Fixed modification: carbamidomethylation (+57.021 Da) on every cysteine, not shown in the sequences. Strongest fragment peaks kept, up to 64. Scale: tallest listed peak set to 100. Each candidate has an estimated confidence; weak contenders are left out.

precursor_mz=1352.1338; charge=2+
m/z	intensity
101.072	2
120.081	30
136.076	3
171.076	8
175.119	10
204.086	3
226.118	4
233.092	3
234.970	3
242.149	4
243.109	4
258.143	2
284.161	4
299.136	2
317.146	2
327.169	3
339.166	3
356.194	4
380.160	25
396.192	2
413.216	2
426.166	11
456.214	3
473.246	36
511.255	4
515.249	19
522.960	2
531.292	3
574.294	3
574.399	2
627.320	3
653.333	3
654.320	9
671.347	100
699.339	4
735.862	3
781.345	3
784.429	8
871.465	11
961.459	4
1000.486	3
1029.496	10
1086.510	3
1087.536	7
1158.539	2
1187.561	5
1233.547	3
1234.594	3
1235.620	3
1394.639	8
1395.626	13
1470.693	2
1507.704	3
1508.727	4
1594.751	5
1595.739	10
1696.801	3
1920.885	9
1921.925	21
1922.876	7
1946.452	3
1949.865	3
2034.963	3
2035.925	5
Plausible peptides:
* TYQEFNPQTSLCFSESIPTPSNR (prob. 90%)
Chemical formula: C117H175N31O41S; Theoretical neutral mass: 2702.2282 Da; Specificity: one end was not made by the enzyme; Order not fixed by the main ion series: T1-F5, P7-T9, S14-E15, P20-N22
Interpreted peaks:
175.119,y1 +R
473.246,y4 +PSN
574.294,y5 +T
671.347,y6 +P
784.429,y7 +I
871.465,y8 +S
1087.536,y10 +SE
1234.594,y11 +F
1394.639,y12 +C
1507.704,y13 +L
1594.751,y14 +S
1920.885,y17 +PQT
2034.963,y18 +N
456.214,y4-NH3
653.333,y6-H2O
654.320,y6-NH3
226.118,PQ internal
299.136,PSN internal
317.146,QTS internal
101.072,Imm-Q
120.081,Imm-F
136.076,Imm-Y

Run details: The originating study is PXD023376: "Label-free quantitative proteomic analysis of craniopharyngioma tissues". The specimen is from Homo sapiens. Recorded for this sample: material: tumor tissue; clinical group: adamantinomatous craniopharyngioma. For digestion, trypsin was used. Mass spectrometer: Q Exactive Plus. Fragmentation method: HCD.